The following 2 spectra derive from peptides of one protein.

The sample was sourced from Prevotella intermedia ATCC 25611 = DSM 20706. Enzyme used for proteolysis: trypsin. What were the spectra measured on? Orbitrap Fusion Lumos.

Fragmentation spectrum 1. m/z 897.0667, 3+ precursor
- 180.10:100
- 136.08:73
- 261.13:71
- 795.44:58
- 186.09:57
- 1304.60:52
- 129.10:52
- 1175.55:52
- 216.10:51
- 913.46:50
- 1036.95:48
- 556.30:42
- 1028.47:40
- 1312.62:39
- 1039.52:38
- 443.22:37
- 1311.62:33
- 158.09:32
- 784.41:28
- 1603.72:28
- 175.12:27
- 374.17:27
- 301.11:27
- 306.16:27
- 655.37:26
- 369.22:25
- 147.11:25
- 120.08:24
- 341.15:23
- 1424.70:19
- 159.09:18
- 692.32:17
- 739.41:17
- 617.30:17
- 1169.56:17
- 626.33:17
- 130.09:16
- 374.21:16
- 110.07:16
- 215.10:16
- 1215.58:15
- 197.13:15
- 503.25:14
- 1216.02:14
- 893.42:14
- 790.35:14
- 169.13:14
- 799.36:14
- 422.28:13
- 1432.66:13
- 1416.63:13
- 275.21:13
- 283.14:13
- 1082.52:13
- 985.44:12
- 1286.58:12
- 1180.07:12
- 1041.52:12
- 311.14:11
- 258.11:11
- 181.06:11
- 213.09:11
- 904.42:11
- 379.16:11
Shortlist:
* IM(+15.99)LENPDQEGNQEFDEEVLHMR | confident
Matched peaks:
110.07: immonium H
120.08: immonium F
158.09: y1-NH3
175.12: y1
197.13: b2-CH4SO
261.13: b2
301.11: internal EGN
306.16: y2
341.15: internal ENP
374.21: b3
443.22: y3
503.25: b4
556.30: y4
617.30: b5
655.37: y5
784.41: y6
913.46: y7
1028.47: y8
1036.95: y17^2
1175.55: y9
1286.58: y10-H2O
1304.60: y10
1432.66: y11
1603.72: y13

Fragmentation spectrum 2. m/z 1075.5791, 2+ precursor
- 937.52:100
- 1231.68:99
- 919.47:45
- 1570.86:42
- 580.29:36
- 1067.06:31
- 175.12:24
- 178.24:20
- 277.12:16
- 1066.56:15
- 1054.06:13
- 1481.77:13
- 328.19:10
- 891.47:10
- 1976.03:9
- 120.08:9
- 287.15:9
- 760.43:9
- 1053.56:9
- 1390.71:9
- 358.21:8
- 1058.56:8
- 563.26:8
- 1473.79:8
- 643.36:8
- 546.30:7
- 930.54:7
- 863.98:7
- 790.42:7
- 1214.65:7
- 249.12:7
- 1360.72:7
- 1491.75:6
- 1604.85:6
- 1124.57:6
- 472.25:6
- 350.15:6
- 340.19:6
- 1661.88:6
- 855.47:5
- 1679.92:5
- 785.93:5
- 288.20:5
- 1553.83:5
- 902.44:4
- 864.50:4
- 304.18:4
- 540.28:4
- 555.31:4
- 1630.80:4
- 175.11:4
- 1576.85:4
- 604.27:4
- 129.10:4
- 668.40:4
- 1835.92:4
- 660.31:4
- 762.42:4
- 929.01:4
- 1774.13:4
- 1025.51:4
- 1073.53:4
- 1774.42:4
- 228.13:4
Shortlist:
* FEFRPLEPGFGITIGNSLR | probable
Matched peaks:
120.08: immonium F
175.12: y1
249.12: a2
277.12: b2
288.20: y2
304.18: internal FR
340.19: internal PLE
358.21: y3-NH3
472.25: y4-NH3
546.30: y5
563.26: b4-NH3
580.29: b4
660.31: b5-NH3
760.43: y7
762.42: a6
785.93: y15^2
790.42: b6
855.47: y16-NH3^2
863.98: y16^2
891.47: a7
902.44: b7-NH3
919.47: b7
929.01: y17-NH3^2
930.54: y9
937.52: y17^2
1066.56: precursor-H2O^2
1067.06: precursor-NH3^2
1073.53: b9
1214.65: y12-NH3
1231.68: y12
1360.72: y13
1390.71: b12
1491.75: b13
1553.83: y15-NH3
1570.86: y15
1576.85: a14
1604.85: b14
1661.88: b15
1976.03: b18

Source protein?
DNA-directed RNA polymerase subunit alpha (rpoA, A0A2G8I966).

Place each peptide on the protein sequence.
FEFRPLEPGFGITIGNSLR (24-42), IMLENPDQEGNQEFDEEVLHMR (233-254).

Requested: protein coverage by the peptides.
Residue count: 41 covered of 332 total (12%).